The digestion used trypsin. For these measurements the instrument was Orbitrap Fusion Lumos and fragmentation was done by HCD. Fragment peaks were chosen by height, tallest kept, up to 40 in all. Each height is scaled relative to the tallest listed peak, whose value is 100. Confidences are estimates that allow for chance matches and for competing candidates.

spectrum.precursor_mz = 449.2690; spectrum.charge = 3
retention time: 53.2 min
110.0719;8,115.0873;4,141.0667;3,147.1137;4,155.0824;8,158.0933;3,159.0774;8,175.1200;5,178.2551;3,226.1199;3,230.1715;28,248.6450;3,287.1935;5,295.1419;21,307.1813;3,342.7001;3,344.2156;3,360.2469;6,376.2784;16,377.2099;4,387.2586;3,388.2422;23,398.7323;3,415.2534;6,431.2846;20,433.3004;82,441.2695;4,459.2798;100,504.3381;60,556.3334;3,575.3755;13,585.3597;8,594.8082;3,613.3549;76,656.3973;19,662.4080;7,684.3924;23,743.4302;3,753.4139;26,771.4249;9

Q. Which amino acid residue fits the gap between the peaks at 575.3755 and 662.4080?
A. The distance between the peaks is 87.0325, which fits the residue mass of serine (S), 87.0320.

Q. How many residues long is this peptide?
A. The peptide has 11 residues.

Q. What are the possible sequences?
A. (+229.16)-GTAPGASAAGK(+229.16), probability 0.99

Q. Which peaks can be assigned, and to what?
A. y(1) 376.2784, y(2) 433.3004, y(3) 504.3381, y(4) 575.3755, y(5) 662.4080, b(1) 287.1935, b(2) 388.2422, b(3) 459.2798, b(4) 556.3334, b(5) 613.3549, b(6) 684.3924, b(7) 771.4249, b(3)-H2O 441.2695, b(7)-H2O 753.4139, a(2) 360.2469, a(3) 431.2846, a(5) 585.3597, a(6) 656.3973, a(7) 743.4302, AS-H2O internal 141.0667, PG internal 155.0824, AS internal 159.0774, APG internal 226.1199, intact tag 230.1715

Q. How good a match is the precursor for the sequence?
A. The deviation from the calculated m/z of 449.2662 is +6.3 ppm.

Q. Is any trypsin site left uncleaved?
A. No site was missed.

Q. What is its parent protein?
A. Acriflavin resistance protein (Dhaf_3232, B8G1J8), residues 1012 to 1022.

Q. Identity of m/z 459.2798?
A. The peak at m/z 459.2798 belongs to b(3), i.e. the first 3 residues (GTA), charge 1+.